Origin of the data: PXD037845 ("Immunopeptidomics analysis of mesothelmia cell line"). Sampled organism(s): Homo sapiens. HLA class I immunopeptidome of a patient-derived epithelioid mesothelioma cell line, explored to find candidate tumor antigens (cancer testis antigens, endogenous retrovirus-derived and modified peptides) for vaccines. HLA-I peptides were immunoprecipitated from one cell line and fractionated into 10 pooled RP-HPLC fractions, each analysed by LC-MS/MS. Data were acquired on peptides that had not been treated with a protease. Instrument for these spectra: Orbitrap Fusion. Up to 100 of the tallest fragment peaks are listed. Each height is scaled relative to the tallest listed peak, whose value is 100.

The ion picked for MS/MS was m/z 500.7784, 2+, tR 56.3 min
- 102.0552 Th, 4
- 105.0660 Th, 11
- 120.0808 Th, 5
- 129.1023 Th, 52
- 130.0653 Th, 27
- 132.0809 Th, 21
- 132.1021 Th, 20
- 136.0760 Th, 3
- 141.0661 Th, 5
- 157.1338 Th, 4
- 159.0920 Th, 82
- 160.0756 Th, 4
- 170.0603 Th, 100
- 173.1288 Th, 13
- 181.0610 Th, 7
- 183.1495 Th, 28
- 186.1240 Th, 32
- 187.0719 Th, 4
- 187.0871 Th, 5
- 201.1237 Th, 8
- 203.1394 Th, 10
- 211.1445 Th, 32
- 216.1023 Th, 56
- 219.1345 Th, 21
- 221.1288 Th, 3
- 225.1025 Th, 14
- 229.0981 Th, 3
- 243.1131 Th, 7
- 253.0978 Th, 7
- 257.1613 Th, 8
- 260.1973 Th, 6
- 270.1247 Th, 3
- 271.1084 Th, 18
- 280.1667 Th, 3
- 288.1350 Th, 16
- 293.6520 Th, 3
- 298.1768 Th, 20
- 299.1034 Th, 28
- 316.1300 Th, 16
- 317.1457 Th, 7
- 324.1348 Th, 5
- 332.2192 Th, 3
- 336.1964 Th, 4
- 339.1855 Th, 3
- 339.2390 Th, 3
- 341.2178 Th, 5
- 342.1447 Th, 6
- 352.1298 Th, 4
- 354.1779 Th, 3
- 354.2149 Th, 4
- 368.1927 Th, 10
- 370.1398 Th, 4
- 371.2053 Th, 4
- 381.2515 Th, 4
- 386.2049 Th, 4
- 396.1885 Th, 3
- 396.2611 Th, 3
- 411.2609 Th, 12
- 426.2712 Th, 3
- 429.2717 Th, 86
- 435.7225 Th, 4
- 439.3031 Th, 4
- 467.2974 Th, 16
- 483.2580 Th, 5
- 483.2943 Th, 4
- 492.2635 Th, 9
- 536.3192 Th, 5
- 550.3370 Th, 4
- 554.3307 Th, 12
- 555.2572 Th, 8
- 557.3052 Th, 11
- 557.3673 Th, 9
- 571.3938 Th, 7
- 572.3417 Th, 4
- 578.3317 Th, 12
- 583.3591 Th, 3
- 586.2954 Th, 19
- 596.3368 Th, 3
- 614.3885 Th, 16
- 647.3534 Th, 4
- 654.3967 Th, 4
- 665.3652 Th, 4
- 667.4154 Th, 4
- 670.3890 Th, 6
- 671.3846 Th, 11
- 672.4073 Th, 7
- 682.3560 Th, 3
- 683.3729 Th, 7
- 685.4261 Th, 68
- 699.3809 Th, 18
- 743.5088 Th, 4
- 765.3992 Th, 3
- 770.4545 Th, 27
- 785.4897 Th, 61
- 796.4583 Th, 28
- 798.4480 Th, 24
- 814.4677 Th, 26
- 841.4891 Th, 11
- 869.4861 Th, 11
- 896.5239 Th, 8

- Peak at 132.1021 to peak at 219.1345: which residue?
  A difference of 87.0324 is observed; it matches serine (S), residue mass 87.0320.

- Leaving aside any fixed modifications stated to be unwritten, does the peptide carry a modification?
  None to report.

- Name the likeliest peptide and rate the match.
  #1 WEAGKPLSI (prob. 0.99)

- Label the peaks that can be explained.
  [(102.0552, "imm(E)"), (132.1021, "y1+"), (159.0920, "imm(W)"), (201.1237, "y2-H2O+"), (219.1345, "y2+"), (257.1613, "internal AGK"), (280.1667, "internal PLS-H2O"), (288.1350, "a2+"), (298.1768, "internal PLS"), (316.1300, "b2+"), (332.2192, "y3+"), (339.2390, "internal KPL"), (354.2149, "internal AGKP"), (386.2049, "internal EAGK"), (396.2611, "internal GKPL"), (411.2609, "y4-H2O+"), (426.2712, "internal KPLS"), (429.2717, "y4+"), (492.2635, "precursor-NH3++"), (555.2572, "b5-NH3+"), (557.3673, "y5+"), (614.3885, "y6+"), (667.4154, "y7-H2O+"), (685.4261, "y7+"), (765.3992, "b7-NH3+"), (796.4583, "y8-H2O+"), (814.4677, "y8+")]

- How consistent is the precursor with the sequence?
  Against the calculated m/z of 500.7767, the error is +3.3 ppm.

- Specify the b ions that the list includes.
  b2.